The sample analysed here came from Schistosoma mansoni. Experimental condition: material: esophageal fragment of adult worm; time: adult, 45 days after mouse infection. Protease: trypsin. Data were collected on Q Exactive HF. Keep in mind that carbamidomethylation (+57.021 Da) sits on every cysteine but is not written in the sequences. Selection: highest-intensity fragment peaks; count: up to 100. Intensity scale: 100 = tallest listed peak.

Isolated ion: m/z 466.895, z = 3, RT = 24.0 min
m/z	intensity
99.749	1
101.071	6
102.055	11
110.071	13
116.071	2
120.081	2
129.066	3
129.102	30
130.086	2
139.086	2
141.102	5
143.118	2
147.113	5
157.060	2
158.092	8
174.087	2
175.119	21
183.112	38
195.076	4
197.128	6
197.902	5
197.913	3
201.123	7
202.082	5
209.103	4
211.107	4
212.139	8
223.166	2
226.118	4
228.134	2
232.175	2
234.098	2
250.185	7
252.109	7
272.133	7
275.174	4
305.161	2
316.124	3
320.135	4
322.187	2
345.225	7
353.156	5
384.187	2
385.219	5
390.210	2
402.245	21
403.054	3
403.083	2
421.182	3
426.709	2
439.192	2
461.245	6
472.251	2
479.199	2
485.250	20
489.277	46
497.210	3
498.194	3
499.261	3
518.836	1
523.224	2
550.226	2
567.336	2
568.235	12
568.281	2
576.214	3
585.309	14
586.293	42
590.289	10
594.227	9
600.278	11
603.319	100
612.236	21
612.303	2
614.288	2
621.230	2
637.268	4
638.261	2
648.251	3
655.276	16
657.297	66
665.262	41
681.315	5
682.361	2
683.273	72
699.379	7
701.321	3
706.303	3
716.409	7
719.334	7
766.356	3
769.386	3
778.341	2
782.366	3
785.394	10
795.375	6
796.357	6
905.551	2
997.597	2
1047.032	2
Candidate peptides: {"GGHTGSDAINSGGIR": "almost certain"}
Elemental formula: C55H91N21O22
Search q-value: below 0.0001
Species: Schistosoma mansoni
Observed mass: 1397.663 Da
Order not fixed by the main ion series: G1-H3, G5-S6, G13-I14
Fragment annotation: [(175.119, "y1"), (345.225, "y3"), (402.245, "y4"), (489.277, "y5"), (603.319, "y6"), (716.409, "y7"), (252.109, "b3"), (353.156, "b4"), (497.210, "b6"), (612.236, "b7"), (683.273, "b8"), (796.357, "b9"), (158.092, "y1-NH3"), (385.219, "y4-NH3"), (472.251, "y5-NH3"), (585.309, "y6-H2O"), (586.293, "y6-NH3"), (699.379, "y7-NH3"), (234.098, "b3-H2O"), (479.199, "b6-H2O"), (594.227, "b7-H2O"), (665.262, "b8-H2O"), (778.341, "b9-H2O"), (655.276, "a8"), (174.087, "int(NS-CO)"), (202.082, "int(NS)"), (228.134, "int(IN)"), (316.124, "int(NSGG)"), (110.071, "imm. H")]
Probably co-isolated: HAETELEEAQSR (3+, m/z 467.22): b2 209.103, y3 390.210, b4 439.192, y4 461.245, b5 568.235, y5 590.289, b6 681.315, y6 719.334